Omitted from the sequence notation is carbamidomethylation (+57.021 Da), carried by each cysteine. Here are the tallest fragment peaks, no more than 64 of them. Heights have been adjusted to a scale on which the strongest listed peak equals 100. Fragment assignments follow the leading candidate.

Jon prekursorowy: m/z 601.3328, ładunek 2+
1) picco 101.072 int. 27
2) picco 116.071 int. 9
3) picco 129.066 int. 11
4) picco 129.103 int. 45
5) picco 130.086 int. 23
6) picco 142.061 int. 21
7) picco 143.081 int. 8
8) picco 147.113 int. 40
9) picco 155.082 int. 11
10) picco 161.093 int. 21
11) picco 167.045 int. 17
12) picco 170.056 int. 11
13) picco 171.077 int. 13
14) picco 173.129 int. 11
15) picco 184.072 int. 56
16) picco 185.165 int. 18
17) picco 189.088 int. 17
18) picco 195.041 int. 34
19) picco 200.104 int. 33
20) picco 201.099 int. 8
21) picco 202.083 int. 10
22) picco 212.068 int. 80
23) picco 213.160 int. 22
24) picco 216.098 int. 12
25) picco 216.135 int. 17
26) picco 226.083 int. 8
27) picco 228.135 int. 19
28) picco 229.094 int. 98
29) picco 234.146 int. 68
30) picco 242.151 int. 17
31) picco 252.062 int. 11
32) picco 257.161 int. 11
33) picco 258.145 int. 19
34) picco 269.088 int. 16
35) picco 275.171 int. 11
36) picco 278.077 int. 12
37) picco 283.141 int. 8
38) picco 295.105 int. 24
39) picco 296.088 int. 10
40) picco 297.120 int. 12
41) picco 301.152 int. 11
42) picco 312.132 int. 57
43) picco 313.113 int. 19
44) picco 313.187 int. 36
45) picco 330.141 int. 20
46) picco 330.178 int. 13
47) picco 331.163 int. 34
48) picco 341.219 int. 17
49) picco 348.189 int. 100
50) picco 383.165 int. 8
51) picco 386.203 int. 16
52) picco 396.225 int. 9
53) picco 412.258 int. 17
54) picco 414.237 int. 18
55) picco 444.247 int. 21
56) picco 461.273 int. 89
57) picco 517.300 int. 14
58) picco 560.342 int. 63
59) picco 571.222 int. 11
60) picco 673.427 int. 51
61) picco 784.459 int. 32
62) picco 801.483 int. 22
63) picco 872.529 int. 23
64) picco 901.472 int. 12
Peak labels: y3 at 348.189; b2 at 229.094; y4 at 461.273; b2-NH3 at 212.068; y2 at 234.146; y5 at 560.342; b3-H2O at 312.132; internal NS-H2O at 184.072; y6 at 673.427; y1-H2O at 129.103; y1 at 147.113; internal AQL at 313.187; y3-NH3 at 331.163; internal AQ at 200.104; y7-NH3 at 784.459; immonium Q at 101.072; y8 at 872.529; y1-NH3 at 130.086; internal LV at 213.160; y7 at 801.483; y4-NH3 at 444.247; b3 at 330.141; b3-NH3 at 313.113; internal IN at 228.135; internal TAQL at 414.237; internal LV-CO at 185.165; internal QLV at 341.219; internal AQLV at 412.258; internal QL at 242.151; y2-H2O at 216.135; y3-H2O at 330.178; internal NT at 216.098; internal TAQ at 301.152; internal NS at 202.083; b4-H2O at 383.165; internal TAQ-H2O at 283.141; a2 at 201.099
Proposed peptide: NNTAQLVINSK
Assignment confidence: 99%
Molecular formula: C50H88N16O18
Error: +4.0 ppm
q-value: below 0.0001
Protein: Uncharacterized protein (TPHV1_30160, A0A0B7GZ68)
Protein positions: 706-716
Measured neutral mass: 1200.651 Da

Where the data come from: Sample conditions: material: cell pellet. Proteins were proteolysed with trypsin. Note that the instrument was Q Exactive.